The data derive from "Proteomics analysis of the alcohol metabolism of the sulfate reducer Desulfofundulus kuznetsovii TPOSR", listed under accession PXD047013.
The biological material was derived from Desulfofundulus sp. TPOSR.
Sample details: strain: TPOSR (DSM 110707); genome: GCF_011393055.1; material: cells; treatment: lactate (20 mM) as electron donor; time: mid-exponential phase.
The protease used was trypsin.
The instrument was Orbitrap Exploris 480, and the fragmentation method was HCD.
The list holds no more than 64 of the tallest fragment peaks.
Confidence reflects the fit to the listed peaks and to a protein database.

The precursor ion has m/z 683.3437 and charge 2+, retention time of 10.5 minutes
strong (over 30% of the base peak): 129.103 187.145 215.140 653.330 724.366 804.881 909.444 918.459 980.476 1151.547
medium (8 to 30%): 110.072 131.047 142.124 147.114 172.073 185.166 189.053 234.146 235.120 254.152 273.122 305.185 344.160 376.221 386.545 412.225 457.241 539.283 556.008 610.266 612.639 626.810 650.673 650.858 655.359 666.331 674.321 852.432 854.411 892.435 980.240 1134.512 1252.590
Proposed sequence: ITGNAGQANYAASK [likely]; else LTGNAGQANYAASK [unlikely]
Mass alone cannot separate the I and L versions.
Precursor neutral mass: 1364.673 Da
Assigned peaks for the leading candidate: 147.114 -> y1, 234.146 -> y2, 305.185 -> y3, 376.221 -> y4, 539.283 -> y5, 653.330 -> y6, 724.366 -> y7, 852.432 -> y8, 909.444 -> y9, 980.476 -> y10, 1151.547 -> y12, 1252.590 -> y13, 626.810 -> y13^2, 215.140 -> b2, 457.241 -> b5, 129.103 -> y1-H2O, 892.435 -> y9-NH3, 1134.512 -> y12-NH3, 254.152 -> b3-H2O, 187.145 -> a2, 172.073 -> int GN, 273.122 -> int TGN, 344.160 -> int TGNA